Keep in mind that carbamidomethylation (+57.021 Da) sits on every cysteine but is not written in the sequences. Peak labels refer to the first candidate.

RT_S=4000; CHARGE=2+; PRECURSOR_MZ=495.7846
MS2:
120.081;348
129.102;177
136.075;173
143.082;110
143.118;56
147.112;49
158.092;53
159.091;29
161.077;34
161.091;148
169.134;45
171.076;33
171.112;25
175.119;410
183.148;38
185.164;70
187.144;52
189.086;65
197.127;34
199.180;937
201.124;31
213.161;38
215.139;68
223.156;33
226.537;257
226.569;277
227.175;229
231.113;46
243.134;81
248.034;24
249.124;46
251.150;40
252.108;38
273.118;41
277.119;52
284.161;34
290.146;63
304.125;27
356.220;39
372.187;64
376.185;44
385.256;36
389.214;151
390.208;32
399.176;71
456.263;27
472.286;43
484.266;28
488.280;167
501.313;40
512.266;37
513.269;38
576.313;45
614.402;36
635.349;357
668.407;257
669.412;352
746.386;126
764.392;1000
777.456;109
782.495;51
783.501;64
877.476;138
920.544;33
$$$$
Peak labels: 764.392 is y6 | 199.180 is a2 | 175.119 is y1 | 635.349 is y5 | 120.081 is imm(F) | 227.175 is b2 | 488.280 is y4 | 389.214 is y3 | 877.476 is y7 | 746.386 is y6-H2O | 243.134 is internal-IE | 215.139 is internal-IE-CO | 372.187 is y3-NH3 | 290.146 is y2 | 158.092 is y1-NH3 | 277.119 is internal-EF | 249.124 is internal-EF-CO | 376.185 is internal-EFV | 273.118 is y2-NH3 | 356.220 is b3
Candidate peptides:
1. LIEFVVDR	99%
Mods: none
Cleavages seen: 7 of 7
Protein match: CRISPR-associated endoribonuclease (Ferpe_1548, H9UDM2)
Residues: 89-96
Organism: Fervidobacterium pennivorans
Precursor neutral mass: 989.555 Da

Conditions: Organism(s): Fervidobacterium pennivorans DSM 9078. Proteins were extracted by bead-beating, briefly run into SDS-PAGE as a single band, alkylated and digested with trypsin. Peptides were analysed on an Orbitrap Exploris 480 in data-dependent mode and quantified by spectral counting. Experimental condition: strain: DSM 9078; genome: CP003260. The digest was prepared with trypsin. The measurements were made on Orbitrap Exploris 480.